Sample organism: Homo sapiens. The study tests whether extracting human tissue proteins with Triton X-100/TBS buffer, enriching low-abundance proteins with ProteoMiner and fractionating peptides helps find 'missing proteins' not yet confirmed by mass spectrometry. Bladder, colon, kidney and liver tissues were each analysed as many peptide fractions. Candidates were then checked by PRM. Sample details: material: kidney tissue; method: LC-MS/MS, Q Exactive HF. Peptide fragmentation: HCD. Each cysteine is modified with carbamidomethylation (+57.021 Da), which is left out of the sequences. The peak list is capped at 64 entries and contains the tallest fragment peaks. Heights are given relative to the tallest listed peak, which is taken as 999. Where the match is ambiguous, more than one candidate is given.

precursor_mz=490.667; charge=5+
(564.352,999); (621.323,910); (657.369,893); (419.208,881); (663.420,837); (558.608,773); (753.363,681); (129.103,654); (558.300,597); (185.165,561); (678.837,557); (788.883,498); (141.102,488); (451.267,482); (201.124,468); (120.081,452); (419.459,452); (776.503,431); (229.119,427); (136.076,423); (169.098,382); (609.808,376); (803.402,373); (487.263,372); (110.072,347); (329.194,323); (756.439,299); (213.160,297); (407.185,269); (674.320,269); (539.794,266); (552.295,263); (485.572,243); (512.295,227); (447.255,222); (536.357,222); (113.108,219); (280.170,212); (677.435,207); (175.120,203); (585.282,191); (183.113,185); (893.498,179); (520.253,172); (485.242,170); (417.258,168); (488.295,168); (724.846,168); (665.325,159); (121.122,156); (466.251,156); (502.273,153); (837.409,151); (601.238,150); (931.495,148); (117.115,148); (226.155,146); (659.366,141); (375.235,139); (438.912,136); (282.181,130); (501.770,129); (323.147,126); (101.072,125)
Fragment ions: 129.103 (y1-H2O) | 185.165 (a2) | 213.160 (b2) | 280.170 (y5²⁺) | 282.181 (internal PAL) | 417.258 (y3) | 466.251 (y8²⁺) | 487.263 (prec-NH3⁵⁺) | 488.295 (y4) | 501.770 (y9²⁺) | 502.273 (y9²⁺ isotope) | 552.295 (y10²⁺) | 558.608 (y16³⁺) | 609.808 (y11²⁺) | 663.420 (b7) | 665.325 (y12-H2O²⁺) | 724.846 (y13²⁺) | 753.363 (y14²⁺) | 776.503 (b8) | 788.883 (y15²⁺) | 803.402 (y7) | 837.409 (y16²⁺) | 931.495 (y8)
Likeliest peptide: VLGPKPALPAGTEDTAKEDAANRK [0.99]
PTMs: none; Elemental formula: C105H177N31O36; Species: Homo sapiens; Observed mass: 2448.299 Da; Residues the ladder does not order: V1-L2, G3-A7, T12-E13, E18-D19, N22-K24
Probable co-eluting peptide: LDYGQHVVAGTPGR, charge 3, m/z 490.59; its peaks: 175.120 (y1) | 229.119 (b2) | 329.194 (y3) | 558.300 (y6) | 657.369 (y7) | 756.439 (y8) | 893.498 (y9)